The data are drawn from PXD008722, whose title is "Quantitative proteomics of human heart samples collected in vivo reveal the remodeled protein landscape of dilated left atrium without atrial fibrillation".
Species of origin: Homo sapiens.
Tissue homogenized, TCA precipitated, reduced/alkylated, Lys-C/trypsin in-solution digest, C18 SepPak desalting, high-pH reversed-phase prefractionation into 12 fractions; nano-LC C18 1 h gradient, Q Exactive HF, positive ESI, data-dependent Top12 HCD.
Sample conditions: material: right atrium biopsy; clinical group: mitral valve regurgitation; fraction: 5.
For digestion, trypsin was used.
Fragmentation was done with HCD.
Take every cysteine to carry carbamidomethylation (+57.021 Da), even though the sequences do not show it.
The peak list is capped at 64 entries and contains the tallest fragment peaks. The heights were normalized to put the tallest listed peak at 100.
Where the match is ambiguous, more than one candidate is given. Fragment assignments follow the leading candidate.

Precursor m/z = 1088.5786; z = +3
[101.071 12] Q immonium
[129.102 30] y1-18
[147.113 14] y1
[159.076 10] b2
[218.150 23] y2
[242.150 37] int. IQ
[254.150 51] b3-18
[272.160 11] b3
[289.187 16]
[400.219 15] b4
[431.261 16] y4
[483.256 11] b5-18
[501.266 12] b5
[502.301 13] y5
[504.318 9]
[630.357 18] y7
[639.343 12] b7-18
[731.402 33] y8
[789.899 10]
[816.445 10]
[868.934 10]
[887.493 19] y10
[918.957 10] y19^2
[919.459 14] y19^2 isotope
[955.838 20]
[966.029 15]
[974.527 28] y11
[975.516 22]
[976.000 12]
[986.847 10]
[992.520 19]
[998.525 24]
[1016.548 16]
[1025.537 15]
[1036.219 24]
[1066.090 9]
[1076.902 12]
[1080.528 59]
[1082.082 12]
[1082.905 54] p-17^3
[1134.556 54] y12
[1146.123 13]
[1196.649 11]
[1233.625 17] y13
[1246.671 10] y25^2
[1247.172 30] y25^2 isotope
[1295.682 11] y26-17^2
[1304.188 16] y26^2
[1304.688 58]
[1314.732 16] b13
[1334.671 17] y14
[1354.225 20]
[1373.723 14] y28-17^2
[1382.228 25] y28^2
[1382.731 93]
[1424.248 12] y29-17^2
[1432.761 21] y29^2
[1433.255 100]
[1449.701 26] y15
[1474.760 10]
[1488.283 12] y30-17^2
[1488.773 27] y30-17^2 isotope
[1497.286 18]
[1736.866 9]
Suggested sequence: GTIQTGVDTTKIVLTGTKDTVCSGVTGAANVAK
How sure: confident, 99%
PTMs: only the fixed ones; Chemical formula: C137H239N39O50S; Bond coverage: 20 of 32; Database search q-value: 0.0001